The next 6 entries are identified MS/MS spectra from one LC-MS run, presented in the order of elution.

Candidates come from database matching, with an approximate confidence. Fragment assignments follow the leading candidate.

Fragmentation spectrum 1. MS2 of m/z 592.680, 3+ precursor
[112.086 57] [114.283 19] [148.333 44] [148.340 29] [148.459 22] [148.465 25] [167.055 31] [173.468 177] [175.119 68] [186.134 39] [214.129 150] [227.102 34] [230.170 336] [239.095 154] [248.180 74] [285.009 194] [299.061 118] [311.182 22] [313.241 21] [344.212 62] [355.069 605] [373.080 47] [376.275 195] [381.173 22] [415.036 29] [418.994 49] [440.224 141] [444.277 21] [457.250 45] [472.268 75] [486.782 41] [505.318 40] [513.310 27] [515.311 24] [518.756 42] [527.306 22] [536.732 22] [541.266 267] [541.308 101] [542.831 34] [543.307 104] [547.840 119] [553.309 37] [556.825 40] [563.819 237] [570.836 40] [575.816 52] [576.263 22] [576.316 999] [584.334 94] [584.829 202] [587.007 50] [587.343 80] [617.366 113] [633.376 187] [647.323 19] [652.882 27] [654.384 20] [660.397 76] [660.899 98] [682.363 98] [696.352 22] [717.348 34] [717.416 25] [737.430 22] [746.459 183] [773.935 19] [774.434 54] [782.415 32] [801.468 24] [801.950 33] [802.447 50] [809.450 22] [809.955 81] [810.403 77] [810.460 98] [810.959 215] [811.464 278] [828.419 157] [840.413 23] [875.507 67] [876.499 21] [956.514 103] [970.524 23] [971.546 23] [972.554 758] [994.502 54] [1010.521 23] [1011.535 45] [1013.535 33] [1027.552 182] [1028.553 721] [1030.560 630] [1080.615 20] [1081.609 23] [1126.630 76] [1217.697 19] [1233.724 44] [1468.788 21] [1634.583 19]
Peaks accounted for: 112.086 Imm-R-NH3 | 175.119 y1 | 230.170 whole tag | 344.212 b1 | 440.224 y4-NH3 | 444.277 a2 | 457.250 y4 | 472.268 b2 | 515.311 a3 | 543.307 b3 | 547.840 b6 2+ | 587.007 parent-NH3 3+ | 587.343 parent-NH3 3+ iso1 | 617.366 y9 2+ | 652.882 y10 2+ | 660.397 b8 2+ | 660.899 b8 2+ iso1 | 682.363 y6 | 737.430 b10 2+ | 801.468 b11 2+ | 1233.724 y9
First choice: (+229.16)-NQAPPK(+229.16)PQPGQR 0.90

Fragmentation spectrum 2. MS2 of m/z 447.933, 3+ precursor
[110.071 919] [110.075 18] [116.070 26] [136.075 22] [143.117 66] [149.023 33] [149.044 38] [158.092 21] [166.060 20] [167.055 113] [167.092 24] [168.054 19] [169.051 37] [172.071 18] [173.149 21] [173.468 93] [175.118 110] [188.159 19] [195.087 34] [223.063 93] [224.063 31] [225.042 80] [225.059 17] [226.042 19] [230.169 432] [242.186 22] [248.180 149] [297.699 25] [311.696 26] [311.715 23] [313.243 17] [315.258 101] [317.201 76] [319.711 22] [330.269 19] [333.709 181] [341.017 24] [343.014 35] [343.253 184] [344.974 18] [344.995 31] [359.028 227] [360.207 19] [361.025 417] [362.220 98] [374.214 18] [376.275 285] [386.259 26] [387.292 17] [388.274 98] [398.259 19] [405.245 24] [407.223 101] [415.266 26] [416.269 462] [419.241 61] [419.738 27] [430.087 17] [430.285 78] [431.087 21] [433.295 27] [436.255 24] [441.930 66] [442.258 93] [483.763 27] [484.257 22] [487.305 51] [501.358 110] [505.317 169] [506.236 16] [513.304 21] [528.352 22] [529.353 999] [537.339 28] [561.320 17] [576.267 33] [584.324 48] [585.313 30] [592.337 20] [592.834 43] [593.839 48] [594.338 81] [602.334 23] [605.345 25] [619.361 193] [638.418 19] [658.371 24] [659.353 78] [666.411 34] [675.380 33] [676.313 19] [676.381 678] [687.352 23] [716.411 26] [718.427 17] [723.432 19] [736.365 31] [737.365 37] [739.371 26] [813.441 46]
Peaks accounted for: 110.071 Imm-H | 167.092 int HG-CO | 172.071 int GN | 195.087 int HG | 230.169 whole tag | 317.201 b1 | 333.709 b4 2+ | 362.220 b5 2+ | 376.275 y1 | 388.274 a2 | 398.259 b2-H2O | 407.223 y5 2+ | 416.269 b2 | 419.241 b6 2+ | 441.930 parent-H2O 3+ | 442.258 parent-NH3 3+ | 483.763 b7 2+ | 487.305 y2-H2O | 501.358 a3 | 505.317 y2 | 513.304 y7 2+ | 529.353 b3 | 602.334 y3-NH3 | 619.361 y3 | 638.418 a4 | 658.371 y4-H2O | 659.353 y4-NH3 | 666.411 b4 | 676.381 y4 | 723.432 b5 | 813.441 y5
First choice: (+229.16)-SVLHGNEK(+229.16) 0.99

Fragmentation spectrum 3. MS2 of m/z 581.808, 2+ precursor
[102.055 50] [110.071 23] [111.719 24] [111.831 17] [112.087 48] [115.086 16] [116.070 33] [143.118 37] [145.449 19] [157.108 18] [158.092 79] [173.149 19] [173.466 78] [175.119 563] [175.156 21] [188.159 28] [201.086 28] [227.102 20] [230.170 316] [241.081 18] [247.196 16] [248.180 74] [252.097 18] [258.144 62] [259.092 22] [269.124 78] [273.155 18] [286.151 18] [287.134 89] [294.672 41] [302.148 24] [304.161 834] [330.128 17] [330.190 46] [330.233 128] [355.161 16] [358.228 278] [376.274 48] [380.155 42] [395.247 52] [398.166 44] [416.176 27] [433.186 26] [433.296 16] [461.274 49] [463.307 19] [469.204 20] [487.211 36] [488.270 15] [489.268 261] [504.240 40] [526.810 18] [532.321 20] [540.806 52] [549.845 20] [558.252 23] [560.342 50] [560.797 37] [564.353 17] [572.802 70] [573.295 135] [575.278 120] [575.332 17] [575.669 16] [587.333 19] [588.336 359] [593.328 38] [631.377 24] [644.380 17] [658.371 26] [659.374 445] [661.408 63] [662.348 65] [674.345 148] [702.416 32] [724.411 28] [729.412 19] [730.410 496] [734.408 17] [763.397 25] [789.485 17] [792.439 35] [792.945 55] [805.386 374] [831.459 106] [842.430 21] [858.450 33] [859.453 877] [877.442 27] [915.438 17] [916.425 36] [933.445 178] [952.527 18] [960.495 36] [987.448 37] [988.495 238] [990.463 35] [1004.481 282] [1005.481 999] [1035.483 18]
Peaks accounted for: 102.055 Imm-E | 112.087 Imm-R-NH3 | 157.108 y1-H2O | 158.092 y1-NH3 | 175.119 y1 | 201.086 int AE | 230.170 whole tag | 241.081 int EE-H2O | 259.092 int EE | 286.151 y2-H2O | 287.134 y2-NH3 | 304.161 y2 | 330.128 int AEE | 330.233 a1 | 358.228 b1 | 416.176 y3-NH3 | 461.274 a2 | 487.211 y4-NH3 | 489.268 b2 | 504.240 y4 | 558.252 y5-NH3 | 560.342 a3 | 572.802 parent-H2O 2+ | 573.295 parent-NH3 2+ | 575.278 y5 | 588.336 b3 | 631.377 a4 | 659.374 b4 | 674.345 y6 | 702.416 a5 | 730.410 b5 | 805.386 y7 | 831.459 a6 | 842.430 b6-NH3 | 859.453 b6 | 960.495 a7 | 988.495 b7
First choice: (+229.16)-QMVAAEER 0.99

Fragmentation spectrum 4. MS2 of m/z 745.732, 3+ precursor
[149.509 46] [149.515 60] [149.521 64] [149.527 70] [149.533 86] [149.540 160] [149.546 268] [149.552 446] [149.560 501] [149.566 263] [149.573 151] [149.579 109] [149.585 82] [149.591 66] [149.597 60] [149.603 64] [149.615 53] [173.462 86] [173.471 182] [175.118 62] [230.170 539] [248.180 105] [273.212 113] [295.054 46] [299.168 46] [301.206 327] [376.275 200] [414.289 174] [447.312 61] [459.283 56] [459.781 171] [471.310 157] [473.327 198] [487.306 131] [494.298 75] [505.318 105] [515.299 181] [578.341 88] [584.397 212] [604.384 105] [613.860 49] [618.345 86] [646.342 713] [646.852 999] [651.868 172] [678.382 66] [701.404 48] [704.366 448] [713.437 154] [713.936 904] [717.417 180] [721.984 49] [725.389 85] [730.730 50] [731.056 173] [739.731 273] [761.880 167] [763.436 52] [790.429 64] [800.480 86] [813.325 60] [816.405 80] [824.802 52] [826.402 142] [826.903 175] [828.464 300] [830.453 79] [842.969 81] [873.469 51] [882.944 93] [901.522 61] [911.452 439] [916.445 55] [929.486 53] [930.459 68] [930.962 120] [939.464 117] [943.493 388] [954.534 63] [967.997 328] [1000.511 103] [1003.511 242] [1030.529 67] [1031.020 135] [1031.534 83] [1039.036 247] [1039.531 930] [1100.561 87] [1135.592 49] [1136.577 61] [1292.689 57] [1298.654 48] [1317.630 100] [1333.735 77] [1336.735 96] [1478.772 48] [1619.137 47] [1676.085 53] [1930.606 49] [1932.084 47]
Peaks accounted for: 230.170 whole tag | 273.212 a1 | 301.206 b1 | 376.275 y1 | 414.289 b2 | 459.781 y6 2+ | 471.310 b3 | 487.306 y2-H2O | 505.318 y2 | 515.299 y7-H2O 2+ | 584.397 b4 | 604.384 y3 | 618.345 y9 2+ | 646.852 y10 2+ | 704.366 y11 2+ | 713.437 b5 | 739.731 parent-H2O 3+ | 761.880 y12 2+ | 800.480 y5-NH3 | 816.405 b14 2+ | 826.402 y13 2+ | 826.903 y13 2+ iso1 | 828.464 b6 | 882.944 y14 2+ | 901.522 y6-NH3 | 911.452 y15 2+ | 930.459 b16 2+ | 930.962 b16 2+ iso1 | 943.493 b7 | 967.997 y16 2+ | 1000.511 b8 | 1292.689 y10 | 1317.630 b11
First choice: (+229.16)-ALGIEDDGTSETGRVEK(+229.16) 0.99

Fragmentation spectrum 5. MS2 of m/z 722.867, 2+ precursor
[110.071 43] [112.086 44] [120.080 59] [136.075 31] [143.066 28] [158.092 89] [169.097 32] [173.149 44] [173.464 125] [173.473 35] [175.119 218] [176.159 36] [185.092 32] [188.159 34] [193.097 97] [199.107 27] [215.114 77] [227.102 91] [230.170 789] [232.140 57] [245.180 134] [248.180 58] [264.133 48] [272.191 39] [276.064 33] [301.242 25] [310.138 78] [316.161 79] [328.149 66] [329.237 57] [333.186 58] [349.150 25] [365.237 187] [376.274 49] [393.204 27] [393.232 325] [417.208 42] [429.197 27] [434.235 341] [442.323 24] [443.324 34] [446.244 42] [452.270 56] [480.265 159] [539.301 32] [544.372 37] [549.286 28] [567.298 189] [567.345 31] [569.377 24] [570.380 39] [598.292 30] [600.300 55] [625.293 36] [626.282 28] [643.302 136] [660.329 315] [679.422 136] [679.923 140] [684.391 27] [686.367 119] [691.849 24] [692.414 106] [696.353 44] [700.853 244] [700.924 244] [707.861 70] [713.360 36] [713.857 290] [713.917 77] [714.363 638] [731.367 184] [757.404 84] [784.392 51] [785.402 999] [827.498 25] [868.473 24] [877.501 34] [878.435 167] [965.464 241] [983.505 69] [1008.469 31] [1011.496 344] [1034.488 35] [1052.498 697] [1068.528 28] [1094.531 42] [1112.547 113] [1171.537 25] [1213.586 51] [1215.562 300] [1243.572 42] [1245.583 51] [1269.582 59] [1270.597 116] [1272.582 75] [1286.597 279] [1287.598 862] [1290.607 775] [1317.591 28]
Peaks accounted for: 112.086 Imm-R-NH3 | 120.080 Imm-F | 136.075 Imm-Y | 158.092 y1-NH3 | 169.097 int AP | 175.119 y1 | 199.107 int PE-CO | 215.114 y2-NH3 | 227.102 int PE | 230.170 whole tag | 232.140 y2 | 310.138 int PET-H2O | 316.161 y3-NH3 | 328.149 int PET | 333.186 y3 | 365.237 a1 | 393.232 b1 | 417.208 y4-NH3 | 429.197 int PETT | 434.235 y4 | 452.270 a2 | 480.265 b2 | 539.301 a3 | 549.286 b3-H2O | 567.298 b3 | 643.302 y6-NH3 | 660.329 y6 | 686.367 a4 | 696.353 b4-H2O | 713.360 y7-H2O | 713.857 parent-H2O 2+ | 714.363 b4 | 731.367 y7 | 757.404 a5 | 785.402 b5 | 878.435 y8 | 965.464 y9 | 983.505 a7 | 1011.496 b7 | 1034.488 y10-H2O | 1052.498 y10 | 1094.531 b8-H2O | 1112.547 b8 | 1213.586 b9
First choice: (+229.16)-YSSFAPETTGR 0.99

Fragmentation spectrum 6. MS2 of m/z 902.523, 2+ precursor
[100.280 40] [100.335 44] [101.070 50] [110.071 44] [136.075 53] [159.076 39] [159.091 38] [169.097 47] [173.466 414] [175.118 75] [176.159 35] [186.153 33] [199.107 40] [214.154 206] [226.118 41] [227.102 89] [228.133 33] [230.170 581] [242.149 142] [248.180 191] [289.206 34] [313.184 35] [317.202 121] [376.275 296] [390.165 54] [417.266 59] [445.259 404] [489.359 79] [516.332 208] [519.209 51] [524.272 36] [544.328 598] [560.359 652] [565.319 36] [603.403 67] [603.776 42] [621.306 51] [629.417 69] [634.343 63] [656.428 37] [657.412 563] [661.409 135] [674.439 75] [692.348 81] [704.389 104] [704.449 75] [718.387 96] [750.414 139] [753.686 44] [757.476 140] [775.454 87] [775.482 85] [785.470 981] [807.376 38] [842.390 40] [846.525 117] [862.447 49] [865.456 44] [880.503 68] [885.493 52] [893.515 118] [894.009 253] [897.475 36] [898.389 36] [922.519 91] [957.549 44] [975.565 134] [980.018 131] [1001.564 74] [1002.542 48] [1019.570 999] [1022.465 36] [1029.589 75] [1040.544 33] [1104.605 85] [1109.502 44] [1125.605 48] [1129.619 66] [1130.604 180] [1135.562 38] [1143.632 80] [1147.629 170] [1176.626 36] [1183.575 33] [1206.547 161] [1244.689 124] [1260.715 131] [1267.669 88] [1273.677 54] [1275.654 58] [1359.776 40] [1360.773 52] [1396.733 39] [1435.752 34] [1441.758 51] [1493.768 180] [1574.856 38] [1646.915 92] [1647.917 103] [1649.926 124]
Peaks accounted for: 101.070 Imm-Q | 199.107 int TP | 214.154 int IQ-CO | 226.118 int QP | 228.133 int QV | 230.170 whole tag | 242.149 int IQ | 289.206 a1 | 317.202 b1 | 376.275 y1 | 417.266 a2 | 445.259 b2 | 516.332 a3 | 544.328 b3 | 560.359 y3 | 629.417 a4 | 657.412 b4 | 661.409 y4 | 757.476 a5 | 775.454 y5 | 785.470 b5 | 893.515 parent-H2O 2+ | 894.009 parent-NH3 2+ | 922.519 y6 | 1001.564 y7-H2O | 1002.542 y7-NH3 | 1019.570 y7 | 1029.589 b7 | 1129.619 y8-H2O | 1130.604 y8-NH3 | 1143.632 b8 | 1147.629 y8 | 1244.689 b9 | 1260.715 y9 | 1359.776 y10 | 1360.773 y10 iso1
First choice: (+229.16)-SQVIQPFNTPSK(+229.16) 0.99

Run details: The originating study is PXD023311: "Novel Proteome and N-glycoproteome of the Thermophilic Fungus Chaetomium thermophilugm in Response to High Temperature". The sample analysed here came from Thermochaetoides thermophila. Conditions of this sample: strain: CGMCC 3.17990; material: mycelium; medium: CCM medium; time: 3 days growth; temperature: 30, 50 and 55 °C mixed in one TMT set; fraction: 4. Peptides were generated by digestion with trypsin. Fragmentation: HCD; instrument: Q Exactive Plus.